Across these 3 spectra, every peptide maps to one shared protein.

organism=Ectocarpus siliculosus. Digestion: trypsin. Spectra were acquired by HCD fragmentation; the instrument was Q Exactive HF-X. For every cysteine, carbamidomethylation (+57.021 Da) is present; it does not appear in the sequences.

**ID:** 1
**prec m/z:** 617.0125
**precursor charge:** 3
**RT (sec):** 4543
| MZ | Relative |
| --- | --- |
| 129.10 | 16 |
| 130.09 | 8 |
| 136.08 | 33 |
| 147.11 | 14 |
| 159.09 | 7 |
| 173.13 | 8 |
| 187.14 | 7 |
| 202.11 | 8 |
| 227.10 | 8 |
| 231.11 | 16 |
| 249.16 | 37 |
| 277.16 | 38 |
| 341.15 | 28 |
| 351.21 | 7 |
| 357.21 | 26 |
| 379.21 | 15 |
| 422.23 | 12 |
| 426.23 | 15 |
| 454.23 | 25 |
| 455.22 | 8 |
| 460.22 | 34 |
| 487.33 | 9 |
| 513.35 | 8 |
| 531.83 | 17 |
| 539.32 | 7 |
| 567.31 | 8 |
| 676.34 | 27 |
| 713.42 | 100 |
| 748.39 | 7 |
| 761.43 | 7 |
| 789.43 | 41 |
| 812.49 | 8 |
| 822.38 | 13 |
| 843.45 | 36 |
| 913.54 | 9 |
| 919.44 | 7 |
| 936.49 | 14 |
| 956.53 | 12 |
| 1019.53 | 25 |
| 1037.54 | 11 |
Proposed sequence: GIAHPEAIFTVPENILK (0.99)
Annotation:
ion	m/z
y1	147.11
y3^2	187.14
y4	487.33
y6	713.42
y6^2	357.21
y7	812.49
y8	913.54
b4	379.21
b7	676.34
b8	789.43
b9	936.49
b10	1037.54
y1-H2O	129.10
y1-NH3	130.09
b10-H2O	1019.53
b16-NH3^2	843.45
a4	351.21
a8	761.43
internal PE	227.10
internal PEN	341.15
internal PENI	454.23
internal PENIL	567.31

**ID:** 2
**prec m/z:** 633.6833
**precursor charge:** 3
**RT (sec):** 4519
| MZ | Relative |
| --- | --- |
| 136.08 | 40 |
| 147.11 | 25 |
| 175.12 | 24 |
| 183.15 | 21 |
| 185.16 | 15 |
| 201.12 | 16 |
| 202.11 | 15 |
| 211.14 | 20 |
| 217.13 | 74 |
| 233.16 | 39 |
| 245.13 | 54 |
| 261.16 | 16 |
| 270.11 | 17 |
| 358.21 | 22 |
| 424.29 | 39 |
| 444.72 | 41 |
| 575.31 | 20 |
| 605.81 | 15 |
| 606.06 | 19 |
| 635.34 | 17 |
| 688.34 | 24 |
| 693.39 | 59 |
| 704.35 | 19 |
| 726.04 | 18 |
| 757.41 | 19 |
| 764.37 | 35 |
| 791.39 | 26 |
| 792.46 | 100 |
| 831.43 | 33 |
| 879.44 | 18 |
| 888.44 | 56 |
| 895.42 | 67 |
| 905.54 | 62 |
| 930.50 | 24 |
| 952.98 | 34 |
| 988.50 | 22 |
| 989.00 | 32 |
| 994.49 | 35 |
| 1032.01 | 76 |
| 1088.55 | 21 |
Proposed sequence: KPVVPGDVLVMEM[Oxidation]ELVK (0.99)
Annotation:
ion	m/z
y1	147.11
y5	635.34
y7	895.42
y8	994.49
b4	424.29
b7	693.39
b8	792.46
b9	905.54
y7-CH4SO	831.43
y8-CH4SO	930.50
internal PGD	270.11
Likely co-fragmented peptide: LPFLSAFEDRPPFKPSEALSER, 4+, precursor 634.08. Ions: y1 175.12, b2 211.14, b3 358.21, y5 575.31, y6 704.35, y7 791.39, y8 888.44

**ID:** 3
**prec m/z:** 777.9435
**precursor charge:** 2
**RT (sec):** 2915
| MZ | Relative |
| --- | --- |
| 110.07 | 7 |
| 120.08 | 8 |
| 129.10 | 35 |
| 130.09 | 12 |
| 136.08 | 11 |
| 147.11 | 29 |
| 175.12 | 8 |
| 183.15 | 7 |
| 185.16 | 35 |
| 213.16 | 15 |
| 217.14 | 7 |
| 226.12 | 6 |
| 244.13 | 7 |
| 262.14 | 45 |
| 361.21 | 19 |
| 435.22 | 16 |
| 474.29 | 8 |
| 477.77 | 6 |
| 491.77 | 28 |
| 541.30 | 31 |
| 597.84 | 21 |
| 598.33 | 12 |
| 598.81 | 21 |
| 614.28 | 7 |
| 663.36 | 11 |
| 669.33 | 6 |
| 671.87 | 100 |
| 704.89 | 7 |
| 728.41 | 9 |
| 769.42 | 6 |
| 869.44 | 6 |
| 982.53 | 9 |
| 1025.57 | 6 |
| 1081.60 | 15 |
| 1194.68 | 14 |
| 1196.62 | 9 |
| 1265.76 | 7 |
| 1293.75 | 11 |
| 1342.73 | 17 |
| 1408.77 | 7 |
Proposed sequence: VLPHRYPFALVDK (0.99)
Annotation:
ion	m/z
y1	147.11
y2	262.14
y3	361.21
y4	474.29
y11	1342.73
y11^2	671.87
y12^2	728.41
b2	213.16
b9	1081.60
b9^2	541.30
b10	1194.68
b10^2	597.84
b11	1293.75
b12	1408.77
b12^2	704.89
y1-H2O	129.10
y1-NH3	130.09
y2-H2O	244.13
y11-NH3^2	663.36
a2	185.16
a11	1265.76
Imm-H	110.07
Imm-F	120.08
Imm-Y	136.08

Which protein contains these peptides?
Beta-hydroxyacyl-ACP dehydratase (Esi_0309_0028, D7FWP0).

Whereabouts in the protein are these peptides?
GIAHPEAIFTVPENILK (78-94), VLPHRYPFALVDK (95-107), KPVVPGDVLVMEMELVK (181-197).

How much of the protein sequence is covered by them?
47 of 231 residues (20%).